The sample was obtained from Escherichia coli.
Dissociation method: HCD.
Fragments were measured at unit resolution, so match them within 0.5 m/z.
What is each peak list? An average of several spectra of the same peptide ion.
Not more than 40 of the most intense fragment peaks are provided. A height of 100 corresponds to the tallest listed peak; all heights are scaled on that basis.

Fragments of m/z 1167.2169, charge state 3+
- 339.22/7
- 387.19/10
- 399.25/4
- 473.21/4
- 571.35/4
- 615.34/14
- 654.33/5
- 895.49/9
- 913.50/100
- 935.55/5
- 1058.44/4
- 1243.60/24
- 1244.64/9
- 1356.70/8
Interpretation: SQGNMAVTYKPL(+6.02)SDSDWQELGASDPGL(+6.02)ASGDYK
Certainty: 60%
Marked peaks: b_4 at 387.19, b_6-H2O at 571.35, y_9-H2O at 895.49, y_9 at 913.50, y_13 at 1243.60, y_13 isotope at 1244.64, y_14 at 1356.70